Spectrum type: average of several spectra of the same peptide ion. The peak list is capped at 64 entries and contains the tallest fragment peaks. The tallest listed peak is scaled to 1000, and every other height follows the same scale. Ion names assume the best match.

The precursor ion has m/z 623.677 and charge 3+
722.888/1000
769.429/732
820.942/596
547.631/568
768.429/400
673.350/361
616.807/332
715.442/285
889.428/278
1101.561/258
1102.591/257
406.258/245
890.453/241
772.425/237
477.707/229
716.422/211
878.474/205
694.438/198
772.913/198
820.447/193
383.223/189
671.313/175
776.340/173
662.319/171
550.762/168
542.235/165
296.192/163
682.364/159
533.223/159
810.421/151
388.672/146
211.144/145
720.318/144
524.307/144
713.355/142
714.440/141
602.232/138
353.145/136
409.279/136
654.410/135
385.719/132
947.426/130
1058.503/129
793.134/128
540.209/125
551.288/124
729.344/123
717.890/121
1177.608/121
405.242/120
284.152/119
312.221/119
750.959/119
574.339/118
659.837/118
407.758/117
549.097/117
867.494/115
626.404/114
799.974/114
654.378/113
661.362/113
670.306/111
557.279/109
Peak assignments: 533.22 is y4, 776.34 is y6 +DK, 388.67 is y6 2+, 889.43 is y7 +I, 1101.56 is y9 +LV, 551.29 is y9 2+, 616.81 is y10 2+ +M, 673.35 is y11 2+ +I, 722.89 is y12 2+ +V, 772.43 is y13 2+ +V, 820.94 is y14 2+ +P, 547.63 is y14 3+, 878.47 is y15 2+ +D, 524.31 is b5, 768.43 is b7 +IM, 296.19 is internal PVV, 312.22 is internal VVI, 409.28 is internal PVVI
What it could be: {"IDPVVIMLVIDKENDR": "99%"}
Mods: none; Elemental formula: C82H141N21O26S; Monoisotopic mass: 1868.0077 Da; Share of listed intensity explained: 42%; Backbone bonds with an ion: 10 of 15; Order taken from the database: L8-V9, D11-K12, E13-R16

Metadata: This sample is of Zea mays origin. The method of fragmentation was CID.